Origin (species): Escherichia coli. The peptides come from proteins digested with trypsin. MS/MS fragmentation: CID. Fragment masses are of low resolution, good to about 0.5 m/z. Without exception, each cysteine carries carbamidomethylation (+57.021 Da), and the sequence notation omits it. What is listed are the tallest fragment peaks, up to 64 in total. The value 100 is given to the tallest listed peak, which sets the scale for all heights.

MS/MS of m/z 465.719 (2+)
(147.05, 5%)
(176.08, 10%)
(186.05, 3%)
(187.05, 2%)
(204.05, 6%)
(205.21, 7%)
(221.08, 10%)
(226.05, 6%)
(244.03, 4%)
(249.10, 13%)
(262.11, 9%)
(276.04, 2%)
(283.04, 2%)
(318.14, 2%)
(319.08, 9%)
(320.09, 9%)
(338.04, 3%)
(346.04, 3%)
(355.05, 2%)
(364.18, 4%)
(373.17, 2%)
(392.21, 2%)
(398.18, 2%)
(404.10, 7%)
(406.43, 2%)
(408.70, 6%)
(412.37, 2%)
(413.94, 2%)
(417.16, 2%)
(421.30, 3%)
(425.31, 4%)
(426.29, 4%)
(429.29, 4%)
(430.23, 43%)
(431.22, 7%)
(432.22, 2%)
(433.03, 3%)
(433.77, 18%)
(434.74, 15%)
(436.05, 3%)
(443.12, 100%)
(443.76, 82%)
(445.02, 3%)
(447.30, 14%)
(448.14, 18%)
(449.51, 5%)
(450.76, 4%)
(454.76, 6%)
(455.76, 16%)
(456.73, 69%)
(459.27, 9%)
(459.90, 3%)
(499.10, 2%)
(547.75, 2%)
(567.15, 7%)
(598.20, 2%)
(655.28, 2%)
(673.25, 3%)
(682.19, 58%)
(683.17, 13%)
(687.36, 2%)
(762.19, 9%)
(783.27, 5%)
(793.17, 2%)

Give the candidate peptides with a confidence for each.
FTDYQTR
Conf.: 0.98

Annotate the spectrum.
456.73	precursor-18^2+
682.19	y_5
249.10	b_2
683.17	y_5 13C
221.08	a_2
567.15	y_4
404.10	y_3
783.27	y_6
364.18	b_3
346.04	b_3-18
276.04	y_2
655.28	b_5

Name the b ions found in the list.
b2, b3 and b5.

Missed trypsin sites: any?
No site was missed.